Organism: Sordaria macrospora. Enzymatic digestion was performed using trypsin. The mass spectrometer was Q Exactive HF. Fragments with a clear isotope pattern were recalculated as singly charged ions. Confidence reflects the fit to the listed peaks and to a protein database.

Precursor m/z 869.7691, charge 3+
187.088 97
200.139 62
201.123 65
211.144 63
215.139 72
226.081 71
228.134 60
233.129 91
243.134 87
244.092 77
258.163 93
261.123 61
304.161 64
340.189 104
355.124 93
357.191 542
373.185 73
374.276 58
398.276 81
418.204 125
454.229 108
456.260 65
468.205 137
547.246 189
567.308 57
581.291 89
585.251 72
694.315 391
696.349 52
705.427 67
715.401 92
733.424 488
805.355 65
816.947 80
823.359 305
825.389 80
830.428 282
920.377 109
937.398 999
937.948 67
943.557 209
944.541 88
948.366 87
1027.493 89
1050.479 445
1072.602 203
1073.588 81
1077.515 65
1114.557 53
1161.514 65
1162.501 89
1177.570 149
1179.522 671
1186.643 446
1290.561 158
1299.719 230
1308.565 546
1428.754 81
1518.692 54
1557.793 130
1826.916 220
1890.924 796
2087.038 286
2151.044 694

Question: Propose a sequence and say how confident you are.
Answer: KLGVTSFPLENLEEINEFENER
Estimated probability: 99%

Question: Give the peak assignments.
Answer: [(200.139, "int(NL-CO)"), (201.123, "int(VT)"), (211.144, "int(PL)"), (215.139, "int(LE-CO)"), (226.081, "int(EN-H2O)"), (228.134, "int(NL)"), (243.134, "int(LE)"), (244.092, "int(EN)"), (304.161, "y2"), (398.276, "b4"), (418.204, "y3"), (454.229, "int(PLEN)"), (547.246, "y4"), (567.308, "int(PLENL)"), (694.315, "y5"), (705.427, "a7"), (733.424, "b7"), (805.355, "y6-H2O"), (823.359, "y6"), (920.377, "y7-NH3"), (937.398, "y7"), (937.948, "y15(2+)"), (943.557, "b9"), (1050.479, "y8"), (1072.602, "b10"), (1161.514, "y9-H2O"), (1162.501, "y9-NH3"), (1179.522, "y9"), (1186.643, "b11"), (1290.561, "y10-H2O"), (1299.719, "b12"), (1308.565, "y10"), (1428.754, "b13")]

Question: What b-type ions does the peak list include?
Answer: b4, b7, b9, b10, b11, b12 and b13.

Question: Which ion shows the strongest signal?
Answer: At m/z 937.398 the ion is y7, which denotes the last 7 residues (NEFENER), charge 1+.

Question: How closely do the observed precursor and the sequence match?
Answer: The m/z should be 869.7694 in theory, so the error is -0.4 ppm.

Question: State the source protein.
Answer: Tricalbin (SMACR_02980, A0A8S8ZX74), residues 511 to 532.